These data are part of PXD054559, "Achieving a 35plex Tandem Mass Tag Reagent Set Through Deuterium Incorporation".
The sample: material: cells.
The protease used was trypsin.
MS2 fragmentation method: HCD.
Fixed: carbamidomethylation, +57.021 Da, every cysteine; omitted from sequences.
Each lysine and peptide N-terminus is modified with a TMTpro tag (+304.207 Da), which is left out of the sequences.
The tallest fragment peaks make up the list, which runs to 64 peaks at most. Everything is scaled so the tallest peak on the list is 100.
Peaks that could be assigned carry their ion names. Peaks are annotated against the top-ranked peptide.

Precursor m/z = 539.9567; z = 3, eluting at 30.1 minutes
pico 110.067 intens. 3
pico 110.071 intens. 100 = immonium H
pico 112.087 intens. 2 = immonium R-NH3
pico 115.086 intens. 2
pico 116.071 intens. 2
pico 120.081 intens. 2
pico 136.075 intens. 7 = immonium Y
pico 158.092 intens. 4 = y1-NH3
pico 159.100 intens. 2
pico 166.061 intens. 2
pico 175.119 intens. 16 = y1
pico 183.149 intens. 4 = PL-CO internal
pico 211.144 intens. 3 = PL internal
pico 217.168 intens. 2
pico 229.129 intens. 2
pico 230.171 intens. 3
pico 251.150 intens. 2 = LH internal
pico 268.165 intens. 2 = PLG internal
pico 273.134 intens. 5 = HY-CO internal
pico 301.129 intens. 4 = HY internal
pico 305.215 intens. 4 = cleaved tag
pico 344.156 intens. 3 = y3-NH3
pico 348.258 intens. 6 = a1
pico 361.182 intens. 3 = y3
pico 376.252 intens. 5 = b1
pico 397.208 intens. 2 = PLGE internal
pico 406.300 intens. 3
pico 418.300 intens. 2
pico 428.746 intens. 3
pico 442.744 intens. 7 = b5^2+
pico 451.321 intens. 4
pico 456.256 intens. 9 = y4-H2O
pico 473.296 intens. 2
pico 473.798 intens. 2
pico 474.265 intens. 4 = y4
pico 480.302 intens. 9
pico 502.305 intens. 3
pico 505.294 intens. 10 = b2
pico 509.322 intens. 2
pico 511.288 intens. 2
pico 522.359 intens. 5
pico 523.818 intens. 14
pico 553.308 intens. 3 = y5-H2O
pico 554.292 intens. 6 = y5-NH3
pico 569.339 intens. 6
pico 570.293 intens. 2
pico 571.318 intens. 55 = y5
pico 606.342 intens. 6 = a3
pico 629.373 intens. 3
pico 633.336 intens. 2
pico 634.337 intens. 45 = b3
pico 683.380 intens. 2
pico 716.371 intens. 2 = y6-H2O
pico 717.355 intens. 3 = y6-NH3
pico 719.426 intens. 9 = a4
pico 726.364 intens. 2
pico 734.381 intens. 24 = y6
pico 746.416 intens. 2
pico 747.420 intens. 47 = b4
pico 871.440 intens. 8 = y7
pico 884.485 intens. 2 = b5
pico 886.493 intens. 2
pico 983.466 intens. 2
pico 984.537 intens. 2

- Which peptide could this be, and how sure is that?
    AEELHYPLGER (99%)

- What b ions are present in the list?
  b1, b2, b3, b4 and b5.

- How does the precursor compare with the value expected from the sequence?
  Calc. m/z 539.9567, error 0.0 ppm.

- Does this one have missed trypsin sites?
  None were missed.